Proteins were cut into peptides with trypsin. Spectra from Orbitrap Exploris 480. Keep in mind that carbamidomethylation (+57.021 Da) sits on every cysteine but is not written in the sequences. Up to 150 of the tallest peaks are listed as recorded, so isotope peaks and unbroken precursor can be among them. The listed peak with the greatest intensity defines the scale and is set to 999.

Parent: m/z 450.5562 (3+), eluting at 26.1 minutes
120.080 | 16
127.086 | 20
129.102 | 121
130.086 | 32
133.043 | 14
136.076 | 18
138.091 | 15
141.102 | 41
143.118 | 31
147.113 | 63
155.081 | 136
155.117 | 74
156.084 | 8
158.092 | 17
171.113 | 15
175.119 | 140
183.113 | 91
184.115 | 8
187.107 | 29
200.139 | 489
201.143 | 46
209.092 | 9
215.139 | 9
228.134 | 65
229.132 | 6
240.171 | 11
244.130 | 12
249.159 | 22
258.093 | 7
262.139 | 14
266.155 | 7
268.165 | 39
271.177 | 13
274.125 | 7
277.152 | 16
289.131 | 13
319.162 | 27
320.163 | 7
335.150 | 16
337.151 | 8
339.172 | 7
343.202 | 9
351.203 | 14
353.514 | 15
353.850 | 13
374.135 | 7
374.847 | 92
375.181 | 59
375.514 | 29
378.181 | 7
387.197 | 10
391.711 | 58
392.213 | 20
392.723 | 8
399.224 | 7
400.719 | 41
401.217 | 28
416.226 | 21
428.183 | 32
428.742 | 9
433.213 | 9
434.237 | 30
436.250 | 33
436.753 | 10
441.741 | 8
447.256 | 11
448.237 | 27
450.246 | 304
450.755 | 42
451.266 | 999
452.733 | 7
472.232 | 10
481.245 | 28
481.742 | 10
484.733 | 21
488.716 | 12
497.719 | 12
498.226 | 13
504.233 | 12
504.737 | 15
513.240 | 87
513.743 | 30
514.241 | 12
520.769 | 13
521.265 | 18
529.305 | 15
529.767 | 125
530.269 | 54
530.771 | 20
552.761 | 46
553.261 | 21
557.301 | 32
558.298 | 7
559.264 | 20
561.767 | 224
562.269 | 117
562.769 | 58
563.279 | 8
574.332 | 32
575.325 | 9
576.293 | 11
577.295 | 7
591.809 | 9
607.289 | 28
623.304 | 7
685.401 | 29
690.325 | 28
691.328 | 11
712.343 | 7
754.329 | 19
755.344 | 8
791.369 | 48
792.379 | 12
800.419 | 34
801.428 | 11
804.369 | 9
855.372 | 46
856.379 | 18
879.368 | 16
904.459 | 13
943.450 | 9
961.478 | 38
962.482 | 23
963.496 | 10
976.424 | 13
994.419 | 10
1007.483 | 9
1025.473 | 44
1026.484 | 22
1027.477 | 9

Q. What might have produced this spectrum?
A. {"NLPGLTM[Oxidation]CKGDK": "99%"}

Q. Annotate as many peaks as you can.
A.
  147.113 y1
  262.139 y2
  319.162 y3
  447.256 y4
  607.289 y5
  754.329 y6
  855.372 y7
  428.183 y7²⁺
  484.733 y8²⁺
  1025.473 y9
  513.240 y9²⁺
  561.767 y10²⁺
  374.847 y10³⁺
  228.134 b2
  129.102 y1-H2O
  130.086 y1-NH3
  244.130 y2-H2O
  690.325 y6-CH4SO
  791.369 y7-CH4SO
  904.459 y8-CH4SO
  452.733 y8-CH4SO²⁺
  961.478 y9-CH4SO
  481.245 y9-CH4SO²⁺
  504.233 y9-H2O²⁺
  504.737 y9-NH3²⁺
  529.767 y10-CH4SO²⁺
  552.761 y10-H2O²⁺
  200.139 a2
  268.165 int LPG
  133.043 Imm-C(cam)
  201.143 a2 M+1
  320.163 y3 M+1
  375.181 y10³⁺ M+1
  375.514 y10³⁺ M+2
  481.742 y9-CH4SO²⁺ M+1
  513.743 y9²⁺ M+1
  514.241 y9²⁺ M+2
  530.269 y10-CH4SO²⁺ M+1
  530.771 y10-CH4SO²⁺ M+2
  553.261 y10-H2O²⁺ M+1
  562.269 y10²⁺ M+1
  562.769 y10²⁺ M+2
  691.328 y6-CH4SO M+1
  792.379 y7-CH4SO M+1
  856.379 y7 M+1
  962.482 y9-CH4SO M+1
  1026.484 y9 M+1